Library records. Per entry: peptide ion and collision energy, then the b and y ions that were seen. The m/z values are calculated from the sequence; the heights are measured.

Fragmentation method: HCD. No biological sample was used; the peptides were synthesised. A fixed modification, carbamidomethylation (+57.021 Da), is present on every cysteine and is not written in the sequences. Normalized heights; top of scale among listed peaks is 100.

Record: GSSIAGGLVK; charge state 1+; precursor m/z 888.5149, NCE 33
<peaks>
* 147.1128 -> 22 [y1]
* 232.0928 -> 5 [b3]
* 246.1812 -> 35 [y2]
* 345.1768 -> 14 [b4]
* 359.2653 -> 28 [y3]
* 416.2140 -> 8 [b5]
* 416.2867 -> 45 [y4]
* 473.2354 -> 4 [b6]
* 473.3082 -> 100 [y5]
* 530.2569 -> 27 [b7]
* 544.3453 -> 86 [y6]
* 643.3409 -> 30 [b8]
* 657.4294 -> 16 [y7]
* 742.4094 -> 11 [b9]
* 744.4614 -> 17 [y8]
* 831.4935 -> 5 [y9]
</peaks>

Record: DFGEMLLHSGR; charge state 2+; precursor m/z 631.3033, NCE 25
<peaks>
* 263.1026 -> 40 [b2]
* 319.1725 -> 60 [y3]
* 320.1241 -> 20 [b3]
* 449.1667 -> 40 [b4]
* 456.2314 -> 100 [y4]
* 500.2556 -> 100 [y9++]
* 569.3154 -> 100 [y5]
* 573.7899 -> 100 [y10++]
* 580.2072 -> 20 [b5]
* 682.3995 -> 80 [y6]
* 693.2913 -> 40 [b6]
* 806.3753 -> 20 [b7]
* 813.4399 -> 80 [y7]
* 943.4342 -> 20 [b8]
* 999.5040 -> 60 [y9]
</peaks>

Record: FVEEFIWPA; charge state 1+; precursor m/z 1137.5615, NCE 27
<peaks>
* 187.1077 -> 33 [y2]
* 247.1441 -> 13 [b2]
* 373.1870 -> 67 [y3]
* 376.1867 -> 22 [b3]
* 505.2293 -> 68 [b4]
* 652.2977 -> 100 [b5]
* 765.3818 -> 97 [b6]
* 951.4611 -> 83 [b7]
* 1048.5138 -> 14 [b8]
</peaks>

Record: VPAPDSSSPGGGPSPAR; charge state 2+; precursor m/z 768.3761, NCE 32
<peaks>
* 175.1190 -> 11 [y1]
* 197.1284 -> 39 [b2]
* 268.1656 -> 21 [b3]
* 343.2088 -> 6 [y3]
* 398.2090 -> 5 [y9++]
* 480.2453 -> 5 [b5]
* 527.2936 -> 3 [y5]
* 584.3151 -> 3 [y6]
* 634.7969 -> 100 [y14++]
* 641.3365 -> 6 [y7]
* 670.3155 -> 12 [y15++]
* 698.3580 -> 4 [y8]
* 718.8419 -> 37 [y16++]
* 795.4108 -> 74 [y9]
* 882.4428 -> 22 [y10]
* 969.4749 -> 17 [y11]
* 1056.5068 -> 27 [y12]
* 1171.5338 -> 16 [y13]
* 1268.5865 -> 69 [y14]
* 1339.6237 -> 39 [y15]
* 1436.6764 -> 4 [y16]
</peaks>

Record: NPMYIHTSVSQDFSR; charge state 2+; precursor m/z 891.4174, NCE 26
<peaks>
* 175.1190 -> 6 [y1]
* 212.1030 -> 12 [b2]
* 343.1435 -> 24 [b3]
* 409.2194 -> 21 [y3]
* 506.2068 -> 45 [b4]
* 524.2463 -> 5 [y4]
* 582.2756 -> 5 [y10++]
* 619.2908 -> 30 [b5]
* 652.3049 -> 4 [y5]
* 720.3493 -> 24 [y12++]
* 739.3369 -> 30 [y6]
* 756.3497 -> 24 [b6]
* 785.8696 -> 27 [y13++]
* 834.3959 -> 45 [y14++]
* 838.4053 -> 5 [y7]
* 857.3975 -> 5 [b7]
* 925.4374 -> 36 [y8]
* 1026.4851 -> 55 [y9]
* 1163.5439 -> 100 [y10]
* 1276.6281 -> 40 [y11]
* 1373.6155 -> 4 [b12]
* 1439.6914 -> 21 [y12]
</peaks>

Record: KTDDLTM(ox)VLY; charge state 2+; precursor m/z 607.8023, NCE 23
<peaks>
* 182.0812 -> 34 [y1]
* 295.1652 -> 25 [y2]
* 394.2336 -> 2 [y3]
* 411.1891 -> 16 [b7++]
* 460.7233 -> 48 [b8++]
* 517.2654 -> 28 [b9++]
* 541.2690 -> 2 [y4]
* 573.2878 -> 4 [b5]
* 642.3167 -> 2 [y5]
* 674.3356 -> 3 [b6]
* 821.3710 -> 33 [b7]
* 920.4393 -> 100 [b8]
* 1033.5234 -> 53 [b9]
</peaks>

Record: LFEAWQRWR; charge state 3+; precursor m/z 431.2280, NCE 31
<peaks>
* 175.1190 -> 10 [y1]
* 261.1598 -> 5 [b2]
* 361.1983 -> 3 [y2]
* 416.2223 -> 3 [y5++]
* 451.7408 -> 29 [y6++]
* 516.2621 -> 83 [y7++]
* 589.7963 -> 100 [y8++]
* 645.3580 -> 1 [y4]
</peaks>